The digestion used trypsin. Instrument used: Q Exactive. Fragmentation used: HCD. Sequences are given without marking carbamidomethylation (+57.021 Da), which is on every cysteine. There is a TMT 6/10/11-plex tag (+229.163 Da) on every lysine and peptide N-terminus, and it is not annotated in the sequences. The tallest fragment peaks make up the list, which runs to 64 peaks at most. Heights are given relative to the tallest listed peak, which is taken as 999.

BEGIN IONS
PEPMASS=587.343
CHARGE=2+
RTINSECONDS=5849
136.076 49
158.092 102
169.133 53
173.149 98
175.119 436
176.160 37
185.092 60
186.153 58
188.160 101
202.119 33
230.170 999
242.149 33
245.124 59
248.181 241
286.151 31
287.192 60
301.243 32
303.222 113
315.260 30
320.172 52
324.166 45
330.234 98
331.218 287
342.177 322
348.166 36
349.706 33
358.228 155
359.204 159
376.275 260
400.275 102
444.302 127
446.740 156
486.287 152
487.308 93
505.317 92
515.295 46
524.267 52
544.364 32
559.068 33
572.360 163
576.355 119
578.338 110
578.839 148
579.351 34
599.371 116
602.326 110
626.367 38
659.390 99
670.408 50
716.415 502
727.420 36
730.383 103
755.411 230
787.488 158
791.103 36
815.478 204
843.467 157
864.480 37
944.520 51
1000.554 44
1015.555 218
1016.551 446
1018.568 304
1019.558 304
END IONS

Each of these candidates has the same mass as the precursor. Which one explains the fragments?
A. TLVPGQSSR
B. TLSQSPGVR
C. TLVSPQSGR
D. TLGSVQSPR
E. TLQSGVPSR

E. Matched fragment ions of the b and y series: 5 for A, 7 for B, 5 for C, 7 for D and 12 for E.

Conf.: 99%
Peak identities: {"230.170": "intact tag", "716.415": "b5", "175.119": "y1", "342.177": "y3-NH3", "331.218": "b1", "815.478": "b6", "572.360": "b3", "359.204": "y3", "787.488": "a6", "843.467": "y8", "578.839": "parent-H2O++ isotope", "444.302": "b2", "303.222": "a1", "602.326": "y6", "578.338": "parent-H2O++", "730.383": "y7", "158.092": "y1-NH3", "659.390": "b4", "245.124": "y2-NH3", "515.295": "y5", "544.364": "a3"}